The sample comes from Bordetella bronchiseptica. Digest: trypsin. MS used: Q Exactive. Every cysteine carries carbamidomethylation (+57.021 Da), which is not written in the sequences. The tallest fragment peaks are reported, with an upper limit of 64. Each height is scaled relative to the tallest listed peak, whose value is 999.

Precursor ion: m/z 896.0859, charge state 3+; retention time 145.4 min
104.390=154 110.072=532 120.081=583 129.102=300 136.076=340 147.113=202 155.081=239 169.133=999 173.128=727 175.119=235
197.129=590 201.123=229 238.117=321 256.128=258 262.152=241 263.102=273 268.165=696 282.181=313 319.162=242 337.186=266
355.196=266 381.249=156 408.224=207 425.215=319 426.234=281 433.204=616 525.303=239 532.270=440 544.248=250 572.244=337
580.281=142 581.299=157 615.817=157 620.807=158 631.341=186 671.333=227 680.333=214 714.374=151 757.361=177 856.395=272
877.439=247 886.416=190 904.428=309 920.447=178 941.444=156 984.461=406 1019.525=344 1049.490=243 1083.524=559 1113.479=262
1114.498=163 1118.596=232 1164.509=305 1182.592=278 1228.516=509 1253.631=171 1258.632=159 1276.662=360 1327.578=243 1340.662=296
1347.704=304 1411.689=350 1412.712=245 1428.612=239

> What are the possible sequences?
FDTAHGKFPGTVTVDGDYM[+15.9949]VVNGDK (confidence 99%)

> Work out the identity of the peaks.
Imm-H at 110.07, Imm-F at 120.08, y1-H2O at 129.10, Imm-Y at 136.08, y1 at 147.11, internal PGT-H2O at 238.12, internal PGT at 256.13, b2 at 263.10, y3 at 319.16, internal PGTV at 355.20, y4 at 433.20, y5 at 532.27, a5 at 544.25, b5 at 572.24, b11++ at 580.28, b12-H2O++ at 620.81, y6 at 631.34, b13-H2O++ at 671.33, b13++ at 680.33, y7-CH4SO at 714.37, b7 at 757.36, y8-CH4SO at 877.44, b8-H2O at 886.42, b8 at 904.43, y8 at 941.44, b9-NH3 at 984.46, y20-NH3++ at 1049.49, y10 at 1113.48, y11-CH4SO at 1164.51, y11 at 1228.52, b12 at 1258.63, y12 at 1327.58, y13 at 1428.61

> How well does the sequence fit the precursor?
The calculated m/z comes out at 896.0866, for an error of -0.8 ppm.